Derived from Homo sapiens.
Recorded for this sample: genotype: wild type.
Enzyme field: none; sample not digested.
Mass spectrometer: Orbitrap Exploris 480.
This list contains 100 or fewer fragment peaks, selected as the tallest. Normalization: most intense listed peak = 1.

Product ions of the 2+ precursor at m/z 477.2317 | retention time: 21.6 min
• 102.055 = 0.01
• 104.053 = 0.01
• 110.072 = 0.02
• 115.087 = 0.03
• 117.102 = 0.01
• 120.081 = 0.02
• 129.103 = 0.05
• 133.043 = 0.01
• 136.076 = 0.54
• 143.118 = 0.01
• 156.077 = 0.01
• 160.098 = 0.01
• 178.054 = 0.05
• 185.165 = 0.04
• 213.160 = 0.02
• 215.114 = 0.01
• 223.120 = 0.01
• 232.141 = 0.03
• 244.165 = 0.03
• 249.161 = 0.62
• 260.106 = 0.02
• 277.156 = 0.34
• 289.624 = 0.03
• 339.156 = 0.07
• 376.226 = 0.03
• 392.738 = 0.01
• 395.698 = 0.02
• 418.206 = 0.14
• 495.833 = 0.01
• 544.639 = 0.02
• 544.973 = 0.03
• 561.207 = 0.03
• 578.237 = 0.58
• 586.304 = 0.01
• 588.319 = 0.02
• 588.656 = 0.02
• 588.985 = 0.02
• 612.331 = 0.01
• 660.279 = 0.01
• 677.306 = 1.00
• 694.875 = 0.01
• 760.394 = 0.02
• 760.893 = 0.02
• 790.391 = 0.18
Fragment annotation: y2 = 232.14; y4 = 418.21; y5 = 578.24; y5(2+) = 289.62; y6 = 677.31; y6(2+) = 339.16; y7 = 790.39; y7(2+) = 395.70; b2 = 277.16; b3 = 376.23; y2-NH3 = 215.11; y5-NH3 = 561.21; y6-NH3 = 660.28; a2 = 249.16; LV-CO internal = 185.17; LV internal = 213.16; VC[Carbamidomethyl] internal = 260.11; Imm-E = 102.06; Imm-C(cam) = 133.04; Imm-Y = 136.08
Possible identities:
  YLVC[Carbamidomethyl]GERG: firm
Mods: carbamidomethylation on C4
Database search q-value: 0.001
Observed mass: 952.449 Da
Residues the ladder does not order: G5-E6, R7-G8